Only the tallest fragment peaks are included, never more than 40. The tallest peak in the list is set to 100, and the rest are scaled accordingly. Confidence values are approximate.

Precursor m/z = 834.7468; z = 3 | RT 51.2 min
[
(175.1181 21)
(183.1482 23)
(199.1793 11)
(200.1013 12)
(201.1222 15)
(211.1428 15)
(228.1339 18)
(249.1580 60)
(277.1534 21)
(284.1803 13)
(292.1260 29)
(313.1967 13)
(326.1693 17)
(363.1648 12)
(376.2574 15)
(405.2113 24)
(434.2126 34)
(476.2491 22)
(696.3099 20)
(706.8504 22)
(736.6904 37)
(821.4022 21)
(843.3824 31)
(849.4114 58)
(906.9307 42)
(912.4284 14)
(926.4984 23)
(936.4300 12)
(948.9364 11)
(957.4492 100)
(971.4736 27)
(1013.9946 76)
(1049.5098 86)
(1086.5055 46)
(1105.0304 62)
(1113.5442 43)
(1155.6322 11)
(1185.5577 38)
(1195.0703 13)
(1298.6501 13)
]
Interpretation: IYQALTDGIDNLVDKFFDMQR
Reliability: almost certain
Modifications: none; Elemental formula: C112H172N28O35S; Calculated monoisotopic mass: 2501.2261 Da; Error: -3.0 ppm; Explained intensity: 80%; Backbone bonds with an ion: 16 of 20; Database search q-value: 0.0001
Interpreted peaks: {"175.12": "y1", "200.10": "internal-QA", "228.13": "internal-NL", "249.16": "a2", "277.15": "b2", "292.13": "internal-YQ", "363.16": "internal-YQA", "405.21": "b3", "434.21": "y3", "476.25": "b4", "696.31": "y5", "706.85": "y11++", "843.38": "y6", "849.41": "y14++", "906.93": "y15++", "948.94": "y16-NH3++", "957.45": "y16++", "971.47": "y7", "1013.99": "y17++", "1049.51": "y18++", "1086.51": "y8", "1105.03": "y19-NH3++", "1113.54": "y19++", "1185.56": "y9", "1195.07": "y20++", "1298.65": "y10"}

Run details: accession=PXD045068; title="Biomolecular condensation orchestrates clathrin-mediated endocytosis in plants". Species sampled: Arabidopsis thaliana. Proteins were digested with trypsin. For these measurements the instrument was Q Exactive.